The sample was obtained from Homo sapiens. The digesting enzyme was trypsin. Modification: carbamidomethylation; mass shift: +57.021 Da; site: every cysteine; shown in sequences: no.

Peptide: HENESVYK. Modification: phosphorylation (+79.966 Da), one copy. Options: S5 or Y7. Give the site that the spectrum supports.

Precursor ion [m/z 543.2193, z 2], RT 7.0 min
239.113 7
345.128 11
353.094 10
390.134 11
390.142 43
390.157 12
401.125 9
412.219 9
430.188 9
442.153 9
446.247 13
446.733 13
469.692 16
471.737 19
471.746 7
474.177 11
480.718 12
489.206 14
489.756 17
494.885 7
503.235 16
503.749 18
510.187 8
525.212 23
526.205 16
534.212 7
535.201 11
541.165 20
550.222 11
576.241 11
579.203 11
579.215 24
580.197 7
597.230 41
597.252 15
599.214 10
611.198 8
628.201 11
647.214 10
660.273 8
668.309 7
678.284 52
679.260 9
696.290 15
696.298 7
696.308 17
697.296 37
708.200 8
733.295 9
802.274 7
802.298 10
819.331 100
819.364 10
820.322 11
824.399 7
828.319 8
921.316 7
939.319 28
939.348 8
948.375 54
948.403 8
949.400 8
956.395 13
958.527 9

The ions y2 at 390.142, y3 at 489.206 and b5 at 597.230 fit Y7 and not S5. The residue carrying it is Y7: HENESVY[Phospho]K.

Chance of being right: 0.99
Annotated peaks: a2 at 239.113, y2 at 390.142, y3 at 489.206, b4 at 510.187, parent-H2O++ at 534.212, y4 at 576.241, b5-H2O at 579.215, b5-NH3 at 580.197, b5 at 597.230, b6-H2O at 678.284, b6-NH3 at 679.260, b6 at 696.298, y6-NH3 at 802.298, y6 at 819.331, b7-H2O at 921.316, b7 at 939.319, y7 at 948.375